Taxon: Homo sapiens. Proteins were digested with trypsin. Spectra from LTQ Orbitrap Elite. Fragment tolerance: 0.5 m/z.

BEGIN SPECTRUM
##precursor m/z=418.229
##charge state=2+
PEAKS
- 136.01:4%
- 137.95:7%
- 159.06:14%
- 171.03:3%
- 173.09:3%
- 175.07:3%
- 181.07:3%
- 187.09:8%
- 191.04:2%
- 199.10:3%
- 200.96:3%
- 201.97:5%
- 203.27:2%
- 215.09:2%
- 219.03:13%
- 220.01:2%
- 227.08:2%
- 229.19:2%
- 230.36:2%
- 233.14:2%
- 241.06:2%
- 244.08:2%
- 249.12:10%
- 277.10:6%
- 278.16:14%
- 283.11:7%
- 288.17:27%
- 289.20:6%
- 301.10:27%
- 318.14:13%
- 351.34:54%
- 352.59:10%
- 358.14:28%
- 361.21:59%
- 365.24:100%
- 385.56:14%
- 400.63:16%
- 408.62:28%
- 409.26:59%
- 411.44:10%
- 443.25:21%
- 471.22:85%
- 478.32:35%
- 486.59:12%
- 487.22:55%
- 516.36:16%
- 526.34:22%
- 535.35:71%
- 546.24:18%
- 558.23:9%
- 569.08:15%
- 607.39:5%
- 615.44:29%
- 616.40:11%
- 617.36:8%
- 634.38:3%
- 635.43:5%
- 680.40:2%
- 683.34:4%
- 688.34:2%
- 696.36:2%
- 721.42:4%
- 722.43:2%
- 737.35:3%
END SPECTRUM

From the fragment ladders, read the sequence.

At charge 2+, a precursor m/z of 418.229 gives a neutral mass of 834.443 Da.

y ions: C-terminus first, starting mass water plus a proton (19.018):
y? 181.07: +162.05 = a gap of unknown composition
y? 278.16: +97.09 = P
y? 365.24: +87.08 = S
y? 478.32: +113.08 = L/I
y? 535.35: +57.03 = G
y? 721.42: +186.07 = W
From the last y ion up to MH+: 114.03 = tentatively N, or G + G

For the b series, read from the N-terminus and start from a proton (1.007):
b? 301.10: +300.09 = tentatively H + Y, or N + W, order unknown
b? 358.14: +57.04 = G
b? 471.22: +113.08 = L/I
b? 558.23: +87.01 = S
Last b -> MH+ - H2O (whole peptide): 259.21 = tentatively C + R, or K/Q + M, order unknown

So far the sequence reads {114.03}WGLSP{162.05}, with masses in place of the unread parts. Any L could be I.

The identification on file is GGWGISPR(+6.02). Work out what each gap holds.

The gap of 114.03 is GG, calculated 114.043.
The gap of 162.05 is R(+6.02), calculated 162.121.
Peptide mass: 834.444 Da (calculated).

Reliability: very high, 99%
Fragment ions: 365.24 y3; 471.22 b5; 535.35 y5; 409.26 precursor-H2O++; 361.21 y6++; 478.32 y4; 358.14 b4; 301.10 b3; 443.25 a5; 278.16 y2; 159.06 imm(W); 558.23 b6; 283.11 b3-H2O; 721.42 y6; 181.07 y1; 722.43 y6 iso1